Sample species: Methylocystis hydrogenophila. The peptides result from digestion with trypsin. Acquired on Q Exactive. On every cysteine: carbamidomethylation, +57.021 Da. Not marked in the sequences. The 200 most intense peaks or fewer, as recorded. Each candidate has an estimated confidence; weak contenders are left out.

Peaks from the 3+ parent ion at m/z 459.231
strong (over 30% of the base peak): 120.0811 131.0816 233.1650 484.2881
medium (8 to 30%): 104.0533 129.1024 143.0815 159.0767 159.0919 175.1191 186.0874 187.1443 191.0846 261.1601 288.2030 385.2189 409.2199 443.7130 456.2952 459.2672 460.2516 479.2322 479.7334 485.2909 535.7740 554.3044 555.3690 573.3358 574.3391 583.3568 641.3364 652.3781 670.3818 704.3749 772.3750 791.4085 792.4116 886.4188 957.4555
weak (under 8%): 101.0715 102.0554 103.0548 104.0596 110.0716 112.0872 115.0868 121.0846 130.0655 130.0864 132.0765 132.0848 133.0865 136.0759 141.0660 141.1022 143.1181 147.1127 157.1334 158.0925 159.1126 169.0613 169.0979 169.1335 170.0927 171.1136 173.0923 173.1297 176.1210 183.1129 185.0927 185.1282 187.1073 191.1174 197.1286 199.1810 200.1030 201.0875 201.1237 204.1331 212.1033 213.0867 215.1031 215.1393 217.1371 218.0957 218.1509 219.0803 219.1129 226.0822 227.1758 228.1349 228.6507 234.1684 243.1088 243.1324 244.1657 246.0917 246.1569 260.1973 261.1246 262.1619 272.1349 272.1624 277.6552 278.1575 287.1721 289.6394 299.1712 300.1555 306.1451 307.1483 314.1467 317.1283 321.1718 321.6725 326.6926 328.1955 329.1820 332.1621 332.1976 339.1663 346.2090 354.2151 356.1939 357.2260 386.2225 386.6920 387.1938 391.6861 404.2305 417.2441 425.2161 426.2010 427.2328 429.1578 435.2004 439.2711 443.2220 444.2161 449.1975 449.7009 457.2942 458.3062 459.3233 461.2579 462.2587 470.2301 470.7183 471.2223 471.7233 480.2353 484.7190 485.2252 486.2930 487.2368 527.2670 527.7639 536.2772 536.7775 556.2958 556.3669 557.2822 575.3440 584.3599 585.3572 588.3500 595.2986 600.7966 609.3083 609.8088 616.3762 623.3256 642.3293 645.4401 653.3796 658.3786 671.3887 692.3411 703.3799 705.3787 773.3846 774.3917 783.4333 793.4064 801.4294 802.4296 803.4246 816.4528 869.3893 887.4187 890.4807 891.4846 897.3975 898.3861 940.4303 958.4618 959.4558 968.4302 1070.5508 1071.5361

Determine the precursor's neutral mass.
It is 1374.671 Da, since (m/z − 1.00728) × 3 gives that value.

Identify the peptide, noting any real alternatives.
#1 SAFLANMSHELR	99%

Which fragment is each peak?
[(102.0554, "immonium E"), (104.0533, "immonium M"), (110.0716, "immonium H"), (112.0872, "immonium R-NH3"), (120.0811, "immonium F"), (121.0846, "immonium F iso1"), (131.0816, "a(2)"), (132.0848, "a(2) iso1"), (141.0660, "b(2)-H2O"), (157.1334, "int LA-CO"), (158.0925, "y(1)-NH3"), (159.0767, "b(2)"), (175.1191, "y(1)"), (176.1210, "y(1) iso1"), (185.1282, "int LA"), (186.0874, "int AN"), (191.0846, "int MS-CO"), (191.1174, "int AF-CO"), (215.1393, "int EL-CO"), (218.0957, "int NM-CO"), (219.0803, "int MS"), (219.1129, "int AF"), (233.1650, "int FL-CO"), (234.1684, "int FL-CO iso1"), (243.1324, "int EL"), (246.0917, "int NM"), (261.1601, "int FL"), (262.1619, "int FL iso1"), (277.6552, "y(4) 2+"), (278.1575, "y(4) 2+ iso1"), (288.2030, "y(2)"), (299.1712, "int LAN"), (306.1451, "b(3)"), (307.1483, "b(3) iso1"), (317.1283, "int ANM"), (321.1718, "y(5) 2+"), (321.6725, "y(5) 2+ iso1"), (332.1976, "int AFL"), (386.6920, "y(6) 2+"), (387.1938, "y(6) 2+ iso1"), (417.2441, "y(3)"), (435.2004, "y(7)-NH3 2+"), (443.7130, "y(7) 2+"), (444.2161, "y(7) 2+ iso1"), (470.2301, "y(8)-H2O 2+"), (470.7183, "y(8)-NH3 2+"), (471.2223, "y(8)-NH3 2+ iso1"), (471.7233, "y(8)-NH3 2+ iso2"), (479.2322, "y(8) 2+"), (479.7334, "y(8) 2+ iso1"), (480.2353, "y(8) 2+ iso2"), (535.7740, "y(9) 2+"), (536.2772, "y(9) 2+ iso1"), (536.7775, "y(9) 2+ iso2"), (554.3044, "y(4)"), (600.7966, "y(10)-NH3 2+"), (609.3083, "y(10) 2+"), (609.8088, "y(10) 2+ iso1"), (623.3256, "y(5)-H2O"), (641.3364, "y(5)"), (772.3750, "y(6)"), (773.3846, "y(6) iso1"), (774.3917, "y(6) iso2"), (869.3893, "y(7)-NH3"), (886.4188, "y(7)"), (887.4187, "y(7) iso1"), (940.4303, "y(8)-NH3"), (957.4555, "y(8)"), (958.4618, "y(8) iso1"), (1070.5508, "y(9)")]